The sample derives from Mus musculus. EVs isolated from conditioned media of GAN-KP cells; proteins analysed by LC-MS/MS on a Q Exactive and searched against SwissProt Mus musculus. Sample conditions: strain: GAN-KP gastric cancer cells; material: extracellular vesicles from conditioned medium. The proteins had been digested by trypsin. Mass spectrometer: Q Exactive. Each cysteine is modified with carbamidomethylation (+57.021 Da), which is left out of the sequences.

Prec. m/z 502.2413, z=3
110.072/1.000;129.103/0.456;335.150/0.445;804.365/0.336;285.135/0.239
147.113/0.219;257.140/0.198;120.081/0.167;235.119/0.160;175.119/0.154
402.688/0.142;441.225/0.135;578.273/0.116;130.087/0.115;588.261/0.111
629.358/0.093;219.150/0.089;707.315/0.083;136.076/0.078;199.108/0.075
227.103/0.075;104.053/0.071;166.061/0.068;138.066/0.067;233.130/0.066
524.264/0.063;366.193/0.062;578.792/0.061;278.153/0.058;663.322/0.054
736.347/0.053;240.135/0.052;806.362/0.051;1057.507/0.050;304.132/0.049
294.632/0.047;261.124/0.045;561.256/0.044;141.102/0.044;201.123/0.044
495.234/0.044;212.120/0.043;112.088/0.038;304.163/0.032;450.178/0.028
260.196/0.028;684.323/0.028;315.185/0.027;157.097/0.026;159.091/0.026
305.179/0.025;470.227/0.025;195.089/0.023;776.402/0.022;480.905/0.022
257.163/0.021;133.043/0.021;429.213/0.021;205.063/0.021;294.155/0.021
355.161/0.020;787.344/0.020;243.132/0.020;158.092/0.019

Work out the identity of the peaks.
104.053 → immonium M
110.072 → immonium H
112.088 → immonium R-NH3
120.081 → immonium F
129.103 → int. VG-CO
133.043 → immonium C(cam)
157.097 → int. VG
158.092 → y1-NH3
175.119 → y1
199.108 → int. PE-CO
205.063 → int. GM(ox)
227.103 → int. PE
257.140 → a2
285.135 → b2
294.632 → b5++
304.132 → int. VGM(ox)
304.163 → int. FVG
335.150 → y2
366.193 → b3-H2O
402.688 → y6++
441.225 → b4
450.178 → y3
470.227 → int. PEKD
480.905 → parent-CH4SO+++
524.264 → b5-CH4SO
561.256 → y9++
578.273 → y4
588.261 → b5
684.323 → y11++
707.315 → y5
787.344 → y6-NH3
804.365 → y6
1057.507 → y9-CH4SO

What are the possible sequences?
HFVGM(ox)LPEKDCR
Match probability: 0.99
Competing matches: none

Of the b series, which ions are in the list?
b2, b4 and b5.

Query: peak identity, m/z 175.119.
The peak at m/z 175.119 is the ion y1, which here means the last residue (R), charge 1+.

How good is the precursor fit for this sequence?
By calculation the m/z is 502.2394, which means an error of +3.9 ppm.